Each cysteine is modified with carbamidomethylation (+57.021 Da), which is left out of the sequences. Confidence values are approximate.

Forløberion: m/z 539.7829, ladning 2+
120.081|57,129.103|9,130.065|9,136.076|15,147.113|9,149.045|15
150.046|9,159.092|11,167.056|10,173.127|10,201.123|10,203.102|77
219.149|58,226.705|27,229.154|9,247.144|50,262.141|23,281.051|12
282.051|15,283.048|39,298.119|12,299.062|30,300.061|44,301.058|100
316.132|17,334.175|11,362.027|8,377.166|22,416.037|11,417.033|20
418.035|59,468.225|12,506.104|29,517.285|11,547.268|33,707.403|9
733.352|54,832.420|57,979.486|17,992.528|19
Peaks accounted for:
- 147.113: y1 +K
- 262.141: y2 +D
- 377.166: y3 +N[+0.9840]
- 547.268: y5 +GL
- 733.352: y6 +W
- 832.420: y7 +V
- 979.486: y8 +F
- 247.144: b2 +VF
- 129.103: y1-H2O
- 219.149: a2
- 120.081: F immonium
- 159.092: W immonium
Potential peptides:
  VFVWGLN[+0.9840]DK [99%]
Formula: C52H75N11O14 | Precursor error: +1.6 ppm | Intensity explained: 38% | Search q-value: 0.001 | From protein: E3 ubiquitin-protein ligase HERC2 (HERC2, O95714) | Protein positions: 2961-2969 | Order not fixed by the main ion series: G5-L6

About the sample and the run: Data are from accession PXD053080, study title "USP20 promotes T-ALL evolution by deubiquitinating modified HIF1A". Source species: Homo sapiens. The protein sample was treated with trypsin for digestion. Which instrument? Orbitrap Exploris 480. The peak lists were processed by MaxQuant, which moves fragments of known charge to their 1+ m/z.